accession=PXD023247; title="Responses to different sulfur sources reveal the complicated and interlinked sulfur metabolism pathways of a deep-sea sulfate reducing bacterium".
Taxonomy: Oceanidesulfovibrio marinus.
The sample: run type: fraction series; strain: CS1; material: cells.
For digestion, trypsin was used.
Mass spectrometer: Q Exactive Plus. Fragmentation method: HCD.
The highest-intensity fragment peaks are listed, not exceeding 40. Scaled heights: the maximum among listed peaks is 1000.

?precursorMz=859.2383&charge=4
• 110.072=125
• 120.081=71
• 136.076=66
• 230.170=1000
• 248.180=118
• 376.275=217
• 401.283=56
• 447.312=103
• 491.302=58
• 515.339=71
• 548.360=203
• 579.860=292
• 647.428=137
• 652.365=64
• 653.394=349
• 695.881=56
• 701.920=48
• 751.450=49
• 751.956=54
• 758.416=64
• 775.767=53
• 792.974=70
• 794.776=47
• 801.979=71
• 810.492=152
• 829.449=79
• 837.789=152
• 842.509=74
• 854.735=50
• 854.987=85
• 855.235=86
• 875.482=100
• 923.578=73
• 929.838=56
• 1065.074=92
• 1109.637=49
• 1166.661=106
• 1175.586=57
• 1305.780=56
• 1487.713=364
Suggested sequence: [+229.1629]-K[+229.1629]LTVEEFPVTVINDSHGGELYVTAK[+229.1629]
Confidence in the match: confident, 99%
Mods: a TMT 6/10/11-plex tag on the N-terminus, a TMT 6/10/11-plex tag on K1 and a TMT 6/10/11-plex tag on K25 | Formula: C148[13C]12H256N33[15N]3O46 | Calculated mass: 3432.9113 Da | Mass error: +3.7 ppm | Intensity explained: 85% | Backbone bonds with an ion: 18 of 24 | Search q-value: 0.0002 | Source protein: Fe-S-containing hydro-lyase (DQK91_19505, A0A6P1ZCN0) | Position in protein: 154-178 | Organism: Oceanidesulfovibrio marinus | Measured neutral mass: 3432.924 Da | Residues whose order the peaks leave open: K1-T3, V4-E5, V11-D14
Fragment ions:
• 110.072=125 (immonium H)
• 120.081=71 (immonium F)
• 136.076=66 (immonium Y)
• 230.170=1000 (tag ion)
• 248.180=118 (n/a)
• 376.275=217 (y1)
• 401.283=56 (b3++)
• 447.312=103 (y2)
• 491.302=58 (n/a)
• 515.339=71 (b5++)
• 548.360=203 (y3)
• 579.860=292 (b6++)
• 647.428=137 (y4)
• 652.365=64 (y10++)
• 653.394=349 (b7++)
• 695.881=56 (y11++)
• 701.920=48 (b8++)
• 751.450=49 (b9++)
• 751.956=54 (b9++ 13C)
• 758.416=64 (n/a)
• 775.767=53 (b17+++)
• 792.974=70 (b10-H2O++)
• 794.776=47 (b18+++)
• 801.979=71 (b10++)
• 810.492=152 (y5)
• 829.449=79 (n/a)
• 837.789=152 (b19+++)
• 842.509=74 (b11-H2O++)
• 854.735=50 (precursor-H2O++++)
• 854.987=85 (precursor-H2O++++ 13C)
• 855.235=86 (precursor-H2O++++ 13C2)
• 875.482=100 (b20+++)
• 923.578=73 (y6)
• 929.838=56 (b21+++)
• 1065.074=92 (y18++)
• 1109.637=49 (y8)
• 1166.661=106 (y9)
• 1175.586=57 (n/a)
• 1305.780=56 (b7)
• 1487.713=364 (n/a)